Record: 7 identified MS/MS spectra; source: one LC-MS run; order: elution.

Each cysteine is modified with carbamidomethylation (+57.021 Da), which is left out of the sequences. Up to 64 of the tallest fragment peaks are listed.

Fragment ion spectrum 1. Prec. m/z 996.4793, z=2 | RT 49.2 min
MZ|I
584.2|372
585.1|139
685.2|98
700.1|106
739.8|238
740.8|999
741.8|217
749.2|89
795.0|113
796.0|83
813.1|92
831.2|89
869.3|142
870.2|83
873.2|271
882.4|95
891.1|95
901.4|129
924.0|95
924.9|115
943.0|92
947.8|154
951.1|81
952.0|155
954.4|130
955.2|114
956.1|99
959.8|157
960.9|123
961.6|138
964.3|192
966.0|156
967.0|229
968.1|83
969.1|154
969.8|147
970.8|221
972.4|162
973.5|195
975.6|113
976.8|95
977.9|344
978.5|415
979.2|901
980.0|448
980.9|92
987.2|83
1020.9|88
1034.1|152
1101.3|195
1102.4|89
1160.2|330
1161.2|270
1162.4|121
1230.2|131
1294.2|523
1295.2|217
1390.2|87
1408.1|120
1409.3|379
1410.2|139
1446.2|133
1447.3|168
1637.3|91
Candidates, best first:
1. LM(+15.99)ATISEEGDDETPLQVK [90%]
Monoisotopic mass: 1990.9405 Da; Bonds covered: 2 of 17; Stretches of unproven order: L1-E12, P14-K18
Assignments: y5 (584.2) | y5+i (585.1) | y6 (685.2)

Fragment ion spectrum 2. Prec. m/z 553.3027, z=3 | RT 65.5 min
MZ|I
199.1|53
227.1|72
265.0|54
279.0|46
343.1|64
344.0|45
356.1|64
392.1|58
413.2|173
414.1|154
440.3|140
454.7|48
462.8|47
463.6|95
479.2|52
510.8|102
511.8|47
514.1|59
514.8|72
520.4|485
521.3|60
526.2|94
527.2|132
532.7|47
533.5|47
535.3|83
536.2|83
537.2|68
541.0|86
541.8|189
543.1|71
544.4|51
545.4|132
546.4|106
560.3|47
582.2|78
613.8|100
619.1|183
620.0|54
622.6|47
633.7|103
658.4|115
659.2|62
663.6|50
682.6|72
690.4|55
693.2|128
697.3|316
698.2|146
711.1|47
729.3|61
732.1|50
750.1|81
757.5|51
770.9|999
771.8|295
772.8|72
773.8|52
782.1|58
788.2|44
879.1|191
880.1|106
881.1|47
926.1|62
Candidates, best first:
1. DYINIITNPSLAPAR [99%]
Monoisotopic mass: 1656.8835 Da; Bonds covered: 8 of 14; Stretches of unproven order: D1-Y2, N4-I5, P9-S10, L11-A12, P13-R15
Assignments: b2 (279.0) | y3 (343.1) | y7^2 (356.1) | b3 (392.1) | y8^2 (413.2) | y9^2 (463.6) | y10^2 (520.4) | y5 (527.2) | b11-H2O^2 (613.8) | b5 (619.1) | b5+i (620.0) | y12^2 (633.7) | b12^2 (658.4) | y13^2 (690.4) | y7 (711.1)

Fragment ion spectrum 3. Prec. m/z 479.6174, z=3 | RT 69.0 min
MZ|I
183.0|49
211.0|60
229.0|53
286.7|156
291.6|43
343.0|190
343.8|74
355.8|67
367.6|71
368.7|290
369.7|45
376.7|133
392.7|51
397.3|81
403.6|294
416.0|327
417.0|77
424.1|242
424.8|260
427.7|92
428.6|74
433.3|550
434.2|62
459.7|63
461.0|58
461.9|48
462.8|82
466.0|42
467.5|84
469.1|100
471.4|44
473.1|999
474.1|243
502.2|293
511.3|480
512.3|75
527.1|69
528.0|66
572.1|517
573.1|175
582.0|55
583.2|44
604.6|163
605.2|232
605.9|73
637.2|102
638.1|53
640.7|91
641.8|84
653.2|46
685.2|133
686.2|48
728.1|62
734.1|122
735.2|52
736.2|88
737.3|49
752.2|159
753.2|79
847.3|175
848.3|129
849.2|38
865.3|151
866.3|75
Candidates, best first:
1. EVPLTLVLVGPDGK [90%]
Monoisotopic mass: 1435.8286 Da; Bonds covered: 6 of 13; Stretches of unproven order: E1-V2, P3-L6, P11-K14
Assignments: b2 (229.0) | y6^2 (286.7) | y7^2 (343.0) | b7^2 (376.7) | y8^2 (392.7) | y4 (416.0) | y4+i (417.0) | b8-H2O^2 (424.1) | b8^2 (433.3) | y5 (473.1) | y5+i (474.1) | b10-H2O^2 (502.2) | b10^2 (511.3) | y6 (572.1) | y6+i (573.1) | y12^2 (605.2) | b6 (653.2) | y7 (685.2) | y7+i (686.2) | b7 (752.2) | b7+i (753.2) | b8 (865.3) | b8+i (866.3)

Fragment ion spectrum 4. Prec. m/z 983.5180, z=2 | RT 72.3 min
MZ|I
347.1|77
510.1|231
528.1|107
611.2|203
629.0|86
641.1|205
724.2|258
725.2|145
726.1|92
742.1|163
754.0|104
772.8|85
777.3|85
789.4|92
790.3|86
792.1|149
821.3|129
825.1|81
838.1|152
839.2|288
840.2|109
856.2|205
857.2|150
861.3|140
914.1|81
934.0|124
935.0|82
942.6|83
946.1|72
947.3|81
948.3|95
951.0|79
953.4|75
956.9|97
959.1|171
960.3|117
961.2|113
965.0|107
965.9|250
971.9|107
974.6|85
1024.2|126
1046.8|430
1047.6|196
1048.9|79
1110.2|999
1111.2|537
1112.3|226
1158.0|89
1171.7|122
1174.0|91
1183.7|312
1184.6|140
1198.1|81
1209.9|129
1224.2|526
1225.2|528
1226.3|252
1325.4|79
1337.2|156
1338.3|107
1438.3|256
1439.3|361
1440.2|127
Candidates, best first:
1. LTEAITLNPTSAIMYATR [99%]
Monoisotopic mass: 1965.0241 Da; Bonds covered: 9 of 17; Stretches of unproven order: L1-I5, T10-S11, M14-Y15, A16-R18
Assignments: y3 (347.1) | y4 or b5-H2O (510.1) | b5 (528.1) | b6 (629.0) | y5 (641.1) | b7-H2O (724.2) | b7-H2O+i (725.2) | b7 (742.1) | y6 (754.0) | y7 (825.1) | b8-H2O (838.1) | b8-NH3 (839.2) | b8-NH3+i (840.2) | b8 (856.2) | b9 (953.4) | y10 (1110.2) | y10+i (1111.2) | y11 (1224.2) | b13 (1325.4) | y12 (1337.2) | y12+i (1338.3) | y13 or b14-H2O (1438.3)

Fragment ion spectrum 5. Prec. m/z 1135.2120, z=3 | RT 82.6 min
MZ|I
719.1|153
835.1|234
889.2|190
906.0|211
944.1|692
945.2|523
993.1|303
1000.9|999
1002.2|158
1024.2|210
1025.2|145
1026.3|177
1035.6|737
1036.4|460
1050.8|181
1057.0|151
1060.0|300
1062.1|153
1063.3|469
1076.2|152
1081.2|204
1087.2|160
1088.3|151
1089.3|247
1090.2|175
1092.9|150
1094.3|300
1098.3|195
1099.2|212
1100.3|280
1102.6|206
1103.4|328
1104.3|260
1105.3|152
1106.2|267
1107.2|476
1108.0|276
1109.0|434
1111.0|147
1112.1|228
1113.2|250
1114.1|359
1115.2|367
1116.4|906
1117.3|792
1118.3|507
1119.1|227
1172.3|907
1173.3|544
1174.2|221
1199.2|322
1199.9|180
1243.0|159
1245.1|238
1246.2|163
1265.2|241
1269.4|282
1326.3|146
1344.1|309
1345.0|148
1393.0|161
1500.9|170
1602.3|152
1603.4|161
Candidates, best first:
1. ACTVLGDHGGGDSAFSSLWEALPSVAVVGGQSSGK [90%]
Monoisotopic mass: 3402.6150 Da; Bonds covered: 4 of 34; Stretches of unproven order: A1-D7, H8-S13, A14-A21, P23-K35
Assignments: b21^2 (1060.0) | y22^2 (1089.3) | b22^2 (1116.4) | y28^2 (1344.1) | b28^2 or y29-H2O^2 (1393.0)

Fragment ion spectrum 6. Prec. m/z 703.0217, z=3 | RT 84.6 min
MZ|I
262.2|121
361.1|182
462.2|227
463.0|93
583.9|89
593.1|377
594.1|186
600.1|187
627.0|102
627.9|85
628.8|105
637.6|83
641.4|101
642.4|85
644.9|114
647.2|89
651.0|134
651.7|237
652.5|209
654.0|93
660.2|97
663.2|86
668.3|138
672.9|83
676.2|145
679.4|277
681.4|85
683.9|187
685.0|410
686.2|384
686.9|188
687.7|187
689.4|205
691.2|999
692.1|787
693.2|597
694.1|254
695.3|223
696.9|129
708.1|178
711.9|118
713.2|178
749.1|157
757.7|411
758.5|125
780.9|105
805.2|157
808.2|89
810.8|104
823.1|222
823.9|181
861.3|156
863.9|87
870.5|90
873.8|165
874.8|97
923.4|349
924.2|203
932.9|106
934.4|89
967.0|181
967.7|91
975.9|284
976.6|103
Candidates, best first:
1. GVSEDDVDKVEELVMTTLK [99%]
Monoisotopic mass: 2106.0402 Da; Bonds covered: 6 of 18; Stretches of unproven order: G1-V2, S3-E11, L13-V14, T17-K19
Assignments: y3 (361.1) | y4 (462.2) | y4+i (463.0) | y5 (593.1) | y5+i (594.1) | b12^2 (651.7) | b14^2 (757.7) | y7 (805.2) | b16^2 (873.8) | y16-H2O^2 (923.4) | y8 (934.4) | y17^2 (975.9)

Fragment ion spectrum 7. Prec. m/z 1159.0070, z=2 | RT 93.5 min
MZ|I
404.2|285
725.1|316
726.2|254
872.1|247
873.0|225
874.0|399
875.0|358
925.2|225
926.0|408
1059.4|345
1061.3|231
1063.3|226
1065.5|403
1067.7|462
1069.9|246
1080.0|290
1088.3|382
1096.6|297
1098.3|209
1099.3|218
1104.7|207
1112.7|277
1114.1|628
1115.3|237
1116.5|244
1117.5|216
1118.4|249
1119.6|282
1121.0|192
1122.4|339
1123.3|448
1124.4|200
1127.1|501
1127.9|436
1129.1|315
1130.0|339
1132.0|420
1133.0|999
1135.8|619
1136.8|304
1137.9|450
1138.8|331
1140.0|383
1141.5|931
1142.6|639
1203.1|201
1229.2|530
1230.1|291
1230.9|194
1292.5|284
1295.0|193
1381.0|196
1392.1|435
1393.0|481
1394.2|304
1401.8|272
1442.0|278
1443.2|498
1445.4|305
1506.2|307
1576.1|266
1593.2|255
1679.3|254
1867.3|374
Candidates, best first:
1. YDDEAFALYDELFSYACPK [90%]
Monoisotopic mass: 2315.9933 Da; Bonds covered: 7 of 18; Stretches of unproven order: Y1-L8, E11-L12, Y15-A16, C17-K19
Assignments: y3 (404.2) | y6 (725.1) | y7 (872.1) | b8 (925.2) | b9 (1088.3) | y9 (1114.1) | y9+i (1115.3) | b10 (1203.1) | y10 (1229.2) | y10+i (1230.1) | b12 (1445.4) | b14 (1679.3)

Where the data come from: Peptides were produced with trypsin as the protease. The peptide ions were fragmented by CID. Fragment tolerance: 0.5 m/z.